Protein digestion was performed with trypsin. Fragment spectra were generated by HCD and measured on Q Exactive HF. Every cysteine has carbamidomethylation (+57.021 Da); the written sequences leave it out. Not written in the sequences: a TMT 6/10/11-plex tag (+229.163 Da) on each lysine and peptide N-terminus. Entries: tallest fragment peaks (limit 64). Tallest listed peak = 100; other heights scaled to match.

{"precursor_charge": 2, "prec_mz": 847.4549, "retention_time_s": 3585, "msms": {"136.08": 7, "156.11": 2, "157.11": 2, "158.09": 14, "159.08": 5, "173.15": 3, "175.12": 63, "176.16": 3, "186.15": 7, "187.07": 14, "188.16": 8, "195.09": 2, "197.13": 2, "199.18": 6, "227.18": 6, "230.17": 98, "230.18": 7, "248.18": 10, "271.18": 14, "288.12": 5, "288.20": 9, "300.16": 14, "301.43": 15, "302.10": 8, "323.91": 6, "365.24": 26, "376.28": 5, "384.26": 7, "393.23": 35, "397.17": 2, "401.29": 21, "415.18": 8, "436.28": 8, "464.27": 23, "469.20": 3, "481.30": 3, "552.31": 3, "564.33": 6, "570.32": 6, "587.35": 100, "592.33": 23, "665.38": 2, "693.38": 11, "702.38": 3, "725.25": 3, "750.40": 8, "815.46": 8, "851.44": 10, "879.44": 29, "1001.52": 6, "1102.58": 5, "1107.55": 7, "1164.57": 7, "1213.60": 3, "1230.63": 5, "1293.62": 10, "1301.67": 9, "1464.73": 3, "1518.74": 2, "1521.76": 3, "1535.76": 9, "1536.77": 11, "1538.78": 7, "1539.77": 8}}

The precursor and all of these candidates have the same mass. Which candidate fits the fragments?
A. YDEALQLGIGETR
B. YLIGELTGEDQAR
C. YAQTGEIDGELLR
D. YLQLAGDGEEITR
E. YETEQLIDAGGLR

C

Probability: 0.99
Identified fragments: 136.08 (immonium Y); 157.11 (y1-H2O); 158.09 (y1-NH3); 159.08 (int(TG)); 175.12 (y1); 187.07 (int(GE)); 199.18 (int(LL-CO)); 227.18 (int(LL)); 230.17 (tag ion); 271.18 (y2-NH3); 288.12 (int(TGE)); 288.20 (y2); 300.16 (int(GEI)); 302.10 (int(DGE)); 365.24 (a1); 384.26 (y3-NH3); 393.23 (b1); 401.29 (y3); 415.18 (int(GEID)); 436.28 (a2); 464.27 (b2); 564.33 (a3); 570.32 (y5-NH3); 587.35 (y5); 592.33 (b3); 665.38 (a4); 693.38 (b4); 702.38 (y6); 750.40 (b5); 815.46 (y7); 851.44 (a6); 879.44 (b6); 1001.52 (y9); 1102.58 (y10); 1107.55 (b8); 1164.57 (b9); 1213.60 (y11-NH3); 1230.63 (y11); 1293.62 (b10); 1301.67 (y12)